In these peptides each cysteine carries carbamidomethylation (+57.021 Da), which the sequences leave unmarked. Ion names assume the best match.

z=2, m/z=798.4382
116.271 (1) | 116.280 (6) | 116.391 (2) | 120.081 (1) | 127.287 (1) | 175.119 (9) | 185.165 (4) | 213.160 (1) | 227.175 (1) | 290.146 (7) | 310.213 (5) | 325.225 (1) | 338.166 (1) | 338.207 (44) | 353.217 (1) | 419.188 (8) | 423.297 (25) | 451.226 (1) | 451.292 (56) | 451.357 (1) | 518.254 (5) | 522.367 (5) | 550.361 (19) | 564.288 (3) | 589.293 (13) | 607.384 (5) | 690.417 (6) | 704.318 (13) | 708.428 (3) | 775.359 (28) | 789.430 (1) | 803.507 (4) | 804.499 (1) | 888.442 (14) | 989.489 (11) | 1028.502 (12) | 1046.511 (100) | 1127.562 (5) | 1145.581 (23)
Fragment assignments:
175.119,y1 +R
290.146,y2 +D
419.188,y3 +E
518.254,y4 +V
589.293,y5 +A
704.318,y6 +D
775.359,y7 +A
888.442,y8 +L
989.489,y9 +T
1046.511,y10 +G
1145.581,y11 +V
338.207,b3 +(pyro)-QLL
451.292,b4 +L
550.361,b5 +V
607.384,b6 +G
708.428,b7 +T
1028.502,y10-H2O
1127.562,y11-H2O
564.288,y11-H2O++
690.417,b7-H2O
803.507,b8-H2O
310.213,a3
423.297,a4
522.367,a5
789.430,precursor-H2O++
185.165,int. LV-CO
213.160,int. LV
227.175,int. LL
Best hit: (pyro)-QLLLVGTLADAVEDR
Confidence: 0.99
Alternative assignments: none in contention
Theoretical neutral mass: 1594.8566 Da
Precursor error: +3.3 ppm
Intensity explained: 96%
Cleavages seen: 12 of 14
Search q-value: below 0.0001
Measured neutral mass: 1594.862 Da
Order not fixed by the main ion series: Q1-L3

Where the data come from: Experimental condition: organism: Synechococcus; treatment: cyanophage infection. Proteins were digested with trypsin. The peptide ions were fragmented by HCD; the mass spectrometer was Q Exactive.